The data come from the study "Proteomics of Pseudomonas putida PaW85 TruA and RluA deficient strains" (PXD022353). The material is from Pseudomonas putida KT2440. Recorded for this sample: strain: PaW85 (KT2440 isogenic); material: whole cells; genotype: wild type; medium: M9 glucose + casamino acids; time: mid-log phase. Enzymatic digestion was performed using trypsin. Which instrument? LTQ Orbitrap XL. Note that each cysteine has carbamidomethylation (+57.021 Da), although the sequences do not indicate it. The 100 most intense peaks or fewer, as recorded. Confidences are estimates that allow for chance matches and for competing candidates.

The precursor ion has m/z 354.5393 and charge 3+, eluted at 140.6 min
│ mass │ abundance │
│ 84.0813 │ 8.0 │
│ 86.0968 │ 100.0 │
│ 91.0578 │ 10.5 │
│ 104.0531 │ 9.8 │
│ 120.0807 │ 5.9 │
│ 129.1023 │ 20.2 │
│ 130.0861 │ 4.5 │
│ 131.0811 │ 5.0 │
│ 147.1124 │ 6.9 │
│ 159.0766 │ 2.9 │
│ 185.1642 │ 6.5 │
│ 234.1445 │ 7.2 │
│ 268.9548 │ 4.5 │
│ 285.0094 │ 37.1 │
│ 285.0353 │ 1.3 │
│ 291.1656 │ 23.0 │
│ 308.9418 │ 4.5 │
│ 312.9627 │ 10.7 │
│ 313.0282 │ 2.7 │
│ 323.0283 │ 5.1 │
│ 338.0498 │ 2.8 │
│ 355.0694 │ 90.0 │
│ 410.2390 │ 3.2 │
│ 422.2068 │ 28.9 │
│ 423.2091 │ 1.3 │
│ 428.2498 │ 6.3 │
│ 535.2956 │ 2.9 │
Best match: SALVGVIMGSK
P(correct): 0.99
Alternative assignments: -
PTMs: none | Molecular formula: C46H84N12O14S | Cleavages seen: 7 of 10 | Organism: Pseudomonas putida | Measured neutral mass: 1060.596 Da | Order not fixed by the main ion series: S1-A2, L3-G5
Peak annotations: 84.0813 is immonium K-NH3 | 86.0968 is immonium L/I | 104.0531 is immonium M | 129.1023 is y1-H2O | 130.0861 is y1-NH3 | 131.0811 is a2 | 147.1124 is y1 | 159.0766 is b2 | 234.1445 is y2 | 291.1656 is y3 | 410.2390 is b5-H2O | 422.2068 is y4 | 423.2091 is y4+i | 428.2498 is b5 | 535.2956 is y5